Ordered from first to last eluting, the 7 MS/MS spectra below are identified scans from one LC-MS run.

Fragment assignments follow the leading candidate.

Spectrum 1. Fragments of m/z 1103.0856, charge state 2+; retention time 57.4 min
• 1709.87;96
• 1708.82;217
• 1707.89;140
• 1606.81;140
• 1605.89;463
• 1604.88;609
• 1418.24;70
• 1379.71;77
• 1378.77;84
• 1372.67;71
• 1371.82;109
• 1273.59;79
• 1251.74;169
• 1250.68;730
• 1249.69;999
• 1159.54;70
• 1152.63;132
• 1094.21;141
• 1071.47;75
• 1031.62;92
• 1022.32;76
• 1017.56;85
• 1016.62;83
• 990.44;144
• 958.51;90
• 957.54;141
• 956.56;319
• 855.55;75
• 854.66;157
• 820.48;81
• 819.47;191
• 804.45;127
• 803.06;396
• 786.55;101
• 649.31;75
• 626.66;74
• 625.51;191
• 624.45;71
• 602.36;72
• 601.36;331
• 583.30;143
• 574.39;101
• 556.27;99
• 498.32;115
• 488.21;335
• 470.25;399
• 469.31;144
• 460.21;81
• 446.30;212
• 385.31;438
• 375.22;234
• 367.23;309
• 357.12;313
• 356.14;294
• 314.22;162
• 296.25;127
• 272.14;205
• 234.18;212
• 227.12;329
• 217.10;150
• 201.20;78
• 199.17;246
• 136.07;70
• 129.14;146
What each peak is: 129.14 is y1-H2O+; 199.17 is a2+; 217.10 is y2-NH3+; 227.12 is b2+; 234.18 is y2+; 296.25 is b3-H2O+; 314.22 is b3+; 367.23 is b4-H2O+; 385.31 is b4+; 446.30 is y4+; 498.32 is b5+; 556.27 is y5-H2O+; 574.39 is y5+; 583.30 is b6-H2O+; 601.36 is b6+; 602.36 is b6+ isotope; 625.51 is y12++; 803.06 is y15++; 819.47 is y8+; 820.48 is y8+ isotope; 854.66 is y16++; 956.56 is y9+; 957.54 is y9+ isotope; 1094.21 is p-H2O++; 1152.63 is y11+; 1249.69 is y12+; 1250.68 is y12+ isotope; 1378.77 is y13+; 1379.71 is y13+ isotope; 1604.88 is y15+; 1605.89 is y15+ isotope; 1707.89 is y16+
ID: LLSALCPEEPPVHSSAQIVSK
P(correct): 90%
Next best: none close
Organism: Homo sapiens

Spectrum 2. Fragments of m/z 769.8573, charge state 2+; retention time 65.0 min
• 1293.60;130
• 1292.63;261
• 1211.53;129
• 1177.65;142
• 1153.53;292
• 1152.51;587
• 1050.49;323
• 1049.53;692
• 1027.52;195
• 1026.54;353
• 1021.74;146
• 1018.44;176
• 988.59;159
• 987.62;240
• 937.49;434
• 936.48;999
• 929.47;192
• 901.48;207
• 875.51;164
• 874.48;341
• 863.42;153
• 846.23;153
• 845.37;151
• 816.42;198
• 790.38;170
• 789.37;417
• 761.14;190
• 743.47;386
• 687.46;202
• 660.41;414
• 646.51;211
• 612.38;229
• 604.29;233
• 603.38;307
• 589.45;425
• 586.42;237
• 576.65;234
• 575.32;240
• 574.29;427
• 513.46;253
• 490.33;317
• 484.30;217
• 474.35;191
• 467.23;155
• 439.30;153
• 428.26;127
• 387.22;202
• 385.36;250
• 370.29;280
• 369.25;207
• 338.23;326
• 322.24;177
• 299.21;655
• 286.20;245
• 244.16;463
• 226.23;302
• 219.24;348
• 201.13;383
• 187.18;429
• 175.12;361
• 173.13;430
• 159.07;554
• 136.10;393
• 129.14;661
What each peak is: 173.13 is b2+; 175.12 is y1+; 286.20 is b3+; 322.24 is y2+; 369.25 is b4-H2O+; 387.22 is b4+; 490.33 is b5+; 603.38 is b6+; 660.41 is y5-H2O+; 761.14 is p-H2O++; 936.48 is y7+; 937.49 is y7+ isotope; 1049.53 is y8+; 1050.49 is y8+ isotope; 1152.51 is y9+; 1153.53 is y9+ isotope
ID: GDLTCLEERCPFR
P(correct): 90%
Next best: none close
Organism: Homo sapiens

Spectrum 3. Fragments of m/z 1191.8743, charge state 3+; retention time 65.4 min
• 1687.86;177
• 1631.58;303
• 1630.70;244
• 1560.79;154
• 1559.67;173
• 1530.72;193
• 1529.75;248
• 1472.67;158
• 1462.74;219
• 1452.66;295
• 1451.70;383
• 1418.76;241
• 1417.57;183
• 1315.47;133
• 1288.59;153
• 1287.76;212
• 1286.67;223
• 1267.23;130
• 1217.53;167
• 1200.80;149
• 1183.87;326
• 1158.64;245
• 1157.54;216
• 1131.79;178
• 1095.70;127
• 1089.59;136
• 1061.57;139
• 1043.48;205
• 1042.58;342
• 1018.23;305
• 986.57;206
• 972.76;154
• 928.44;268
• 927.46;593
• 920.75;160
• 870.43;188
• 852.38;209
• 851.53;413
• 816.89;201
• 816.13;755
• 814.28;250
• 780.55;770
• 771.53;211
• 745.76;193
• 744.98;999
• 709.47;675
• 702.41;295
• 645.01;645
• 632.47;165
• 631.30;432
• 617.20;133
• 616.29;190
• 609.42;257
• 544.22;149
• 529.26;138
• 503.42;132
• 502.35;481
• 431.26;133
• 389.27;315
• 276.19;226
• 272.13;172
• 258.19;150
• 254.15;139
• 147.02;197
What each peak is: 147.02 is y1+; 254.15 is b2+; 258.19 is y2-H2O+; 276.19 is y2+; 389.27 is y3+; 502.35 is y4+; 503.42 is y4+ isotope; 529.26 is b4+; 609.42 is b11++; 616.29 is b5+; 631.30 is y5+; 632.47 is y5+ isotope; 645.01 is b12++; 702.41 is y6+; 709.47 is b13++; 744.98 is b14++; 780.55 is b15++; 814.28 is b7+; 816.13 is b16++ or y16++; 851.53 is b17++; 870.43 is y8+; 927.46 is y9+; 928.44 is y9+ isotope; 972.76 is y20++ or b20++; 986.57 is b9+; 1042.58 is y10+; 1089.59 is b10+; 1157.54 is y11+; 1217.53 is b11+; 1286.67 is y12+; 1287.76 is y12+ isotope; 1417.57 is b13+; 1472.67 is y14+; 1529.75 is y15+; 1530.72 is y15+ isotope; 1559.67 is b15+; 1560.79 is b15+ isotope; 1630.70 is b16+ or y16+; 1687.86 is y17+
ID: RPQFSPTGDCQAEAAAAANGTGGEEDDGPAAELLEK
P(correct): 90%
Next best: none close
Organism: Homo sapiens

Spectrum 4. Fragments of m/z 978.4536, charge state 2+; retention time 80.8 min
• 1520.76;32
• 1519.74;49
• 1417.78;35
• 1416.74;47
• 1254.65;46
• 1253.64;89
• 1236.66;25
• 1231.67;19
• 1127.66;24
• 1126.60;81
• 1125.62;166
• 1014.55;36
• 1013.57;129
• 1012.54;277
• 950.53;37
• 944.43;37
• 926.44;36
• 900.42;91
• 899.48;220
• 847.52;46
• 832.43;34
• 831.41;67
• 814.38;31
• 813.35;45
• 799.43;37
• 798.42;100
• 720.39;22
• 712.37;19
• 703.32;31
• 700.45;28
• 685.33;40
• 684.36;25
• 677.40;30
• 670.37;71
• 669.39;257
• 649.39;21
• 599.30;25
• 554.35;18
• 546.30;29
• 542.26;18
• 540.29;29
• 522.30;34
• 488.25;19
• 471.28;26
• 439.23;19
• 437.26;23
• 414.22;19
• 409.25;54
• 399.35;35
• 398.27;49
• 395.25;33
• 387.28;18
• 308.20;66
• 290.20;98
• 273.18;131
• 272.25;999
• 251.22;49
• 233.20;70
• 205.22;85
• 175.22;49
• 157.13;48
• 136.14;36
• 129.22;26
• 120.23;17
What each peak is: 136.14 is imm. Y; 157.13 is y1-H2O+; 175.22 is y1+; 205.22 is a2+; 233.20 is b2+; 272.25 is y2+; 290.20 is b3+; 387.28 is y3+; 409.25 is a4+; 437.26 is b4+; 522.30 is b5-H2O+; 540.29 is b5+; 554.35 is y5-H2O+; 669.39 is y6+; 670.37 is y6+ isotope; 685.33 is b6-H2O+; 703.32 is b6+; 798.42 is y7+; 799.43 is y7+ isotope; 813.35 is b7-H2O+; 831.41 is b7+; 832.43 is b7+ isotope; 899.48 is y8+; 900.42 is y8+ isotope; 926.44 is b8-H2O+; 944.43 is b8+; 1012.54 is y9+; 1013.57 is y9+ isotope; 1125.62 is y10+; 1126.60 is y10+ isotope; 1236.66 is y11-NH3+; 1253.64 is y11+; 1254.65 is y11+ isotope; 1416.74 is y12+; 1417.78 is y12+ isotope; 1519.74 is y13+; 1520.76 is y13+ isotope
ID: TMGFCYQILTEPNADPR
P(correct): 90%
Next best: none close
Organism: Homo sapiens

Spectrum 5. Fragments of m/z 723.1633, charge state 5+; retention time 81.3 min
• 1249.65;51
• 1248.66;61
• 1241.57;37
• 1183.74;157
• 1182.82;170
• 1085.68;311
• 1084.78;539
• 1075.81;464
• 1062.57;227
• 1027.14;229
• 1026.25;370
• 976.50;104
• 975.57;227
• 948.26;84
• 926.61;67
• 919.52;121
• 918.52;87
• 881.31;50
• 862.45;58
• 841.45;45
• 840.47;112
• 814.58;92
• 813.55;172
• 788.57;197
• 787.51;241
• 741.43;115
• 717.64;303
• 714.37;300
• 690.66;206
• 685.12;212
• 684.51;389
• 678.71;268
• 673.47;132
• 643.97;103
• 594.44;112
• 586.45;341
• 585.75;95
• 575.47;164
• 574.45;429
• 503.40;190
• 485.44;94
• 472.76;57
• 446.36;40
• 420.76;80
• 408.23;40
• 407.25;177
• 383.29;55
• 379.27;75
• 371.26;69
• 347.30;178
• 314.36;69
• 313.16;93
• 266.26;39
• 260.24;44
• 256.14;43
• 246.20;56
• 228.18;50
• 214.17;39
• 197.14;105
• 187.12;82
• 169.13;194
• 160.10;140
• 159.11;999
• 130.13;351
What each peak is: 130.13 is y1-NH3+; 159.11 is imm. W; 260.24 is y2+; 347.30 is y3+; 379.27 is a4+; 407.25 is b4+; 408.23 is b4+ isotope; 446.36 is y4+; 472.76 is b9++; 485.44 is y5-H2O+; 503.40 is y5+; 574.45 is y6+; 575.47 is y6+ isotope; 594.44 is b11++; 643.97 is b12++; 673.47 is y7+; 690.66 is b20+++; 787.51 is y8+; 918.52 is y9+; 926.61 is b9-H2O+; 948.26 is b18++; 975.57 is y10+; 976.50 is y10+ isotope; 1026.25 is b20-H2O++; 1062.57 is y11+; 1075.81 is b21-H2O++; 1084.78 is b21++; 1182.82 is b23++; 1248.66 is y12+; 1249.65 is y12+ isotope
ID: LGVHPLSCHGWVLGEHGDSSVPVWSGMNVAGVSLK
P(correct): 90%
Next best: none close
Organism: Homo sapiens

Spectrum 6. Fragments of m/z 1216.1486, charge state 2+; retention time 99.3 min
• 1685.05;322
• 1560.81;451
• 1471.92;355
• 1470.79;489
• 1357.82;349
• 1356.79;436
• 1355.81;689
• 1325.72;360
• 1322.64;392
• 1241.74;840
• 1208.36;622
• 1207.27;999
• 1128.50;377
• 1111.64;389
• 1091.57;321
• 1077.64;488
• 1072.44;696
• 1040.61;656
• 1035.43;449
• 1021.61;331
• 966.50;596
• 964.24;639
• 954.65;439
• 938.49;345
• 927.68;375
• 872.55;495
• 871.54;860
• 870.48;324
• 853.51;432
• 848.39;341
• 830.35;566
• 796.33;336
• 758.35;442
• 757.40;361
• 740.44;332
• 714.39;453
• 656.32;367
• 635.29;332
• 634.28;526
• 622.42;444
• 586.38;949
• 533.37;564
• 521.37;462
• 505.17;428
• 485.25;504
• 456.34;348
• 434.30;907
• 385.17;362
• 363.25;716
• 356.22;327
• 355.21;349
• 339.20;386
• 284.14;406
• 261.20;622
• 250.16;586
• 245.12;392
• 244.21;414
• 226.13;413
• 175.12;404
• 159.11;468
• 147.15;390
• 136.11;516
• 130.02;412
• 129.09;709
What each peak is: 129.09 is y1-H2O+; 147.15 is y1+; 250.16 is y2+; 261.20 is b2+; 363.25 is y3+; 434.30 is y4+; 505.17 is b4+; 533.37 is y5+; 634.28 is b5+; 848.39 is b7+; 853.51 is y8-H2O+; 871.54 is y8+; 872.55 is y8+ isotope; 964.24 is y17++; 1021.61 is y18++; 1207.27 is p-H2O++; 1241.74 is y11+; 1355.81 is y12+; 1356.79 is y12+ isotope; 1470.79 is y13+; 1471.92 is y13+ isotope; 1560.81 is b13+; 1685.05 is y15+
ID: LFEDELTLDNLTRPQLVALCK
P(correct): 90%
Next best: none close
Organism: Homo sapiens

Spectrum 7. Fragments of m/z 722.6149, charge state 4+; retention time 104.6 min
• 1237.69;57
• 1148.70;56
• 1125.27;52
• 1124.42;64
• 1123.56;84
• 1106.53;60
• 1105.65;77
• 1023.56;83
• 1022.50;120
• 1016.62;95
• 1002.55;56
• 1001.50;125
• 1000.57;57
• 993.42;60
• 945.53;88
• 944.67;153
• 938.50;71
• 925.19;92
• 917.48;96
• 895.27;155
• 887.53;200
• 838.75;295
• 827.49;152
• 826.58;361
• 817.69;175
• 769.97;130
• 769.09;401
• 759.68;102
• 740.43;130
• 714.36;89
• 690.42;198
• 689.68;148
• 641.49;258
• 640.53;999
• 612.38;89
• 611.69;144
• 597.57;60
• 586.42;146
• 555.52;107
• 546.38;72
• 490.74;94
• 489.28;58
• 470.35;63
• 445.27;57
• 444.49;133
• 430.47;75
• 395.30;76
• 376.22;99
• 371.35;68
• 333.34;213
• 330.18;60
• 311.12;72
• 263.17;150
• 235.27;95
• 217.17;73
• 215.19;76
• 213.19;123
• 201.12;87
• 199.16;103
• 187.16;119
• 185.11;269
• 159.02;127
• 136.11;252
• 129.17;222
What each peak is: 136.11 is imm. Y; 263.17 is b2+; 333.34 is y5++; 376.22 is b3+; 489.28 is b4+; 490.74 is y8++; 555.52 is y9++; 611.69 is y10++; 640.53 is y11++; 689.68 is y12++; 740.43 is y13++; 769.09 is y14++; 826.58 is y15++; 1022.50 is b8+; 1023.56 is b8+ isotope; 1105.65 is b9-H2O+; 1123.56 is b9+; 1124.42 is b9+ isotope
ID: FDLLKELYTLDGTVGIECPDYRGNR
P(correct): 90%
Next best: none close
Organism: Homo sapiens

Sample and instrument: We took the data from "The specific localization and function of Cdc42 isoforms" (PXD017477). Taxon: Homo sapiens. Enzyme: trypsin. The measurements used Orbitrap Fusion as the mass spectrometer and HCD for fragmentation. MS2 resolution: low (0.5 m/z tolerance).